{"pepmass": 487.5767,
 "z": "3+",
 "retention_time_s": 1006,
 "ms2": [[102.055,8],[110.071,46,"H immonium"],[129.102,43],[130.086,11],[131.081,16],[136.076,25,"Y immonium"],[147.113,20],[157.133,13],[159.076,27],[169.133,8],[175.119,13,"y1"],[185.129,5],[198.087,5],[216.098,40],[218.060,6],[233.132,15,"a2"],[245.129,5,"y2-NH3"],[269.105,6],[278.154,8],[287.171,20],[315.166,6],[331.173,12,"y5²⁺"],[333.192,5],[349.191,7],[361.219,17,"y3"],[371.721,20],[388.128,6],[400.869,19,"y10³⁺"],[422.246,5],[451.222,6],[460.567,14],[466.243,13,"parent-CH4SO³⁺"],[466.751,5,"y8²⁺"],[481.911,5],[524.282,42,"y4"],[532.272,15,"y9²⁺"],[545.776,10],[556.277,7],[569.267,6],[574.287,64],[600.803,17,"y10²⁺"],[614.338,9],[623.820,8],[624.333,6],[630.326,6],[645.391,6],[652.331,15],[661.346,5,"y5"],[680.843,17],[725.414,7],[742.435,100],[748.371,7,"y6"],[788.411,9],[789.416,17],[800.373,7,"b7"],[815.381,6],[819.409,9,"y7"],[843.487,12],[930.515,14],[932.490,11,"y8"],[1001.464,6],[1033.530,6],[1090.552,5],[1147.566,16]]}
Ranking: {"M(+15.99)LHMLASHYVSR": "95%"}
Mods: oxidation on M1
Chemical formula: C63H101N19O17S2
Theoretical neutral mass: 1459.7064 Da
Bonds covered: 9 of 11
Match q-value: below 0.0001
Protein match: Tetratricopeptide repeat protein (Amuc_1443, B2UKZ2)
Residues: 142-153
Organism: Akkermansia muciniphila
Observed mass: 1459.708 Da
Stretches of unproven order: M1-L2, V10-S11

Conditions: Sample: Akkermansia muciniphila ATCC BAA-835. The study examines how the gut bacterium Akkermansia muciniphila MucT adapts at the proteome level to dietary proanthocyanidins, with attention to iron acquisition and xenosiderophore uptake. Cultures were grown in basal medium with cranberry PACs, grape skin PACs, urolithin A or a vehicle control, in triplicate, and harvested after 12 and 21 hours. Experimental condition: strain: MucT (ATCC BAA-835); material: cells; medium: basal medium; treatment: vehicle control; time: 21 h. Digestion: trypsin. Spectra were acquired by HCD fragmentation; the instrument was Orbitrap Exploris 480.